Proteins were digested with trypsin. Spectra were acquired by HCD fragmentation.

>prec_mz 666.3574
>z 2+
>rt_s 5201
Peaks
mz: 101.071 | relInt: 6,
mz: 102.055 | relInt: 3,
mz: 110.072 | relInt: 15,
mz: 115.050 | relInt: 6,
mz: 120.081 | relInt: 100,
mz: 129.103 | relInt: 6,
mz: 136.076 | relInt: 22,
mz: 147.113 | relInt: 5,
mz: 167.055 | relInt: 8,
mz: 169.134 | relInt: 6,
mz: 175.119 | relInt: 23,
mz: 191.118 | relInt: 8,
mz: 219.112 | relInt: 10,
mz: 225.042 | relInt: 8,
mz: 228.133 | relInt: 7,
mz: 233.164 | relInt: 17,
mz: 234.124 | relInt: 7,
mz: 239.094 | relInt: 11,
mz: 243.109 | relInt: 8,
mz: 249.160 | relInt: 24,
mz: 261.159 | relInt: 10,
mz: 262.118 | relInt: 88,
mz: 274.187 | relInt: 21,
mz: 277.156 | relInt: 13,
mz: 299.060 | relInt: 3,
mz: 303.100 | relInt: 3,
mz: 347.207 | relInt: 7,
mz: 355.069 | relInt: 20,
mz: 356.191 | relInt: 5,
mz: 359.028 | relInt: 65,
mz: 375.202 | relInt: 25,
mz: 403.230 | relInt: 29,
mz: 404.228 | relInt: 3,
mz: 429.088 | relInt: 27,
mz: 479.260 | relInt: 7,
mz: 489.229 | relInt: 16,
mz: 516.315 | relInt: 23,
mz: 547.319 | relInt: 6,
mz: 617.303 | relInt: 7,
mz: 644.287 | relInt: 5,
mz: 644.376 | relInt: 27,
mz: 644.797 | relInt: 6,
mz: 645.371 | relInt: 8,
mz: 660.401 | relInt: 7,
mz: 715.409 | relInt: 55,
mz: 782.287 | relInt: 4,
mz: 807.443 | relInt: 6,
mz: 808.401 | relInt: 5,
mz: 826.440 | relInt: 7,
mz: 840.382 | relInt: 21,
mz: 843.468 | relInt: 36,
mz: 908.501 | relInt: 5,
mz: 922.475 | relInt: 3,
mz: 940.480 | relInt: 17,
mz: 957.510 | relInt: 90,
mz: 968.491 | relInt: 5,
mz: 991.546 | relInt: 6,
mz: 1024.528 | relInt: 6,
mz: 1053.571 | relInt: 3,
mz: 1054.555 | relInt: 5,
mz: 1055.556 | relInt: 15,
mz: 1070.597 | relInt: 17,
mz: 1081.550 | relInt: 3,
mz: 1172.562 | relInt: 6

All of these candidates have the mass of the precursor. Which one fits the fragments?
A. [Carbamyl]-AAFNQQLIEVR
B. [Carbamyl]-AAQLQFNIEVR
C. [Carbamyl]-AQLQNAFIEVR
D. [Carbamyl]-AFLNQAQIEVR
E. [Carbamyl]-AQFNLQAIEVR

D.

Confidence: very high
Peak annotations: 175.12 -> y1, 274.19 -> y2, 403.23 -> y3, 516.32 -> y4, 644.38 -> y5, 715.41 -> y6, 843.47 -> y7, 957.51 -> y8, 479.26 -> y8^2, 1070.60 -> y9, 115.05 -> b1, 262.12 -> b2, 375.20 -> b3, 617.30 -> b5, 826.44 -> y7-NH3, 940.48 -> y8-NH3, 1053.57 -> y9-NH3, 234.12 -> a2, 347.21 -> a3, 228.13 -> int(LN), 233.16 -> int(FL-CO), 243.11 -> int(NQ), 261.16 -> int(FL), 356.19 -> int(LNQ), 101.07 -> immonium Q, 102.06 -> immonium E, 120.08 -> immonium F